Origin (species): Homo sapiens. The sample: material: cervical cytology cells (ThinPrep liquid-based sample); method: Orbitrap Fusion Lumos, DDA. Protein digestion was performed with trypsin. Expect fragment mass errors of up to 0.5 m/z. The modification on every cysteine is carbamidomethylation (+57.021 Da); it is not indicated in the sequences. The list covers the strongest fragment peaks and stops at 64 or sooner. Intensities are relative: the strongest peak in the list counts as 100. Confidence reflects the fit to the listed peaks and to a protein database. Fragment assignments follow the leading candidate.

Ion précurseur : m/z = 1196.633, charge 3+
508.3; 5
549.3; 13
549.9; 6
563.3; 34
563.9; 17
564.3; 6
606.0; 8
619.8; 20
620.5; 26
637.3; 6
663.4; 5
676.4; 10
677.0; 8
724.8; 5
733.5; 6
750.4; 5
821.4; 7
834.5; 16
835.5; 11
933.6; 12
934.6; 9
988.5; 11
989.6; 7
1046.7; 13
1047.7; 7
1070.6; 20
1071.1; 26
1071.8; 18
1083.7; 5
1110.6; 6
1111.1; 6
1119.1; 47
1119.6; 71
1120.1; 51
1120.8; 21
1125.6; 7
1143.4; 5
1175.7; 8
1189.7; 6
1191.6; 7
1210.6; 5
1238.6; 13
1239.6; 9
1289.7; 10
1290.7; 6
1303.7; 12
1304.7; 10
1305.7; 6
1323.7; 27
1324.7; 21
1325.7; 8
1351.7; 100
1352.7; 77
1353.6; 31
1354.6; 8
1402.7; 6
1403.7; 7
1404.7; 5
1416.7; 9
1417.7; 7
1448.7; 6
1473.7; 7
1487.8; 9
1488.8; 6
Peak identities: 733.5 y6 | 834.5 y7 +T | 933.6 y8 +V | 1046.7 y9 +L | 1189.7 y10 +E(me) | 1303.7 y11 +N | 1416.7 y12 +L | 1487.8 y13 +A | 1070.6 y19++ | 1119.6 y20++ +P | 1175.7 y21++ +L | 663.4 b6 | 988.5 b9 +PEV | 1125.6 b10 +H | 563.3 b10++ | 1238.6 b11 +L | 619.8 b11++ | 1351.7 b12 +L | 676.4 b12++ | 1448.7 b13 +P | 1323.7 a12 | 835.5 y7 isotope | 989.6 b9 isotope | 1047.7 y9 isotope | 1239.6 b11 isotope | 1304.7 y11 isotope | 1352.7 b12 isotope | 1417.7 y12 isotope | 1488.8 y13 isotope
Best match: SGNTFRPEVHLLPPPSEELALNE(me)LVTLTCLAR (70%); alternatively SGNTFRPEVHLLPPPSEE(me)LALNELVTLTCLAR (10%); alternatively SGNTFRPEVHLLPPPSE(me)ELALNELVTLTCLAR (10%)
Positional isomers that this scan does not fully resolve.
Neutral mass: 3586.877 Da